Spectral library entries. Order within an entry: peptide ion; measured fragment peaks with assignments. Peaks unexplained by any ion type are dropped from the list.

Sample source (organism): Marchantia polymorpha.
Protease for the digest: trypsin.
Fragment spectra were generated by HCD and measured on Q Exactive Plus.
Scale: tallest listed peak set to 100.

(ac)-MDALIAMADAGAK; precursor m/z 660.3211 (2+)
    129.102	13 y1-H2O
    130.085	6 y1-NH3
    147.112	10 y1
    174.058	13 b1
    187.071	6 internal DA
    275.170	6 y3
    289.084	61 b2
    332.126	24 a3
    346.207	18 y4
    360.121	100 b3
    461.236	9 y5
    473.204	44 b4
    532.270	12 y6
    586.282	9 b5
    657.316	8 b6
    663.308	22 y7
    734.344	62 y8
    847.431	57 y9
    960.504	17 y10
P(correct): 99%

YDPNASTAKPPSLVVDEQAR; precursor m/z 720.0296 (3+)
    102.055	12 imm(E)
    136.075	58 imm(Y)
    175.118	16 y1
    251.101	14 a2
    279.097	13 b2
    283.139	36 internal PNA
    331.159	11 internal ASTA
    503.259	25 y4
    561.226	12 b5
    605.825	83 y11^2+
    618.281	38 y5
    627.335	51 y18^3+
    717.346	45 y6
    755.903	13 y14^2+
    799.430	33 y15^2+
    816.417	26 y7
    834.949	28 y16^2+
    891.975	25 y17^2+
    940.490	28 y18^2+
    1113.574	19 y10
    1210.641	100 y11
P(correct): 99%

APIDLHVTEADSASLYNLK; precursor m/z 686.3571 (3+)
    110.071	20 imm(H)
    129.102	13 y1-H2O
    130.086	10 y1-NH3
    131.081	14 internal SA-CO
    136.075	32 imm(Y)
    141.102	69 a2
    147.112	26 y1
    159.076	13 internal SA
    169.097	59 b2
    173.128	12 internal VT-CO
    183.149	35 internal PI-CO
    201.123	13 internal VT
    211.144	16 internal PI
    231.097	15 internal TE
    260.197	18 y2
    278.113	14 internal YN
    324.176	11 b6^2+
    326.170	14 internal PID
    357.211	11 y3-NH3
    366.176	15 internal DLH
    374.239	35 y3
    391.196	11 internal LYN
    439.247	12 y8-H2O^2+
    479.262	12 internal IDLH
    488.758	34 b9^2+
    537.304	55 y4
    576.314	19 internal PIDLH
    581.790	29 b11^2+
    616.298	17 b12-H2O^2+
    619.358	11 a6
    625.309	14 b12^2+
    647.350	26 b6
    650.387	32 y5
    675.381	14 internal PIDLHV
    695.336	12 b14-H2O^2+
    737.418	100 y6
    746.416	20 b7
    774.385	10 y14^2+
    808.453	43 y7
    895.487	43 y8
    944.988	12 y17^2+
    945.487	15 y17^2+ M+1
    976.505	20 b9
    993.500	10 y18^2+
    1010.512	35 y9
    1081.548	27 y10
    1162.569	13 b11
    1210.586	14 y11
    1311.637	28 y12
P(correct): 99%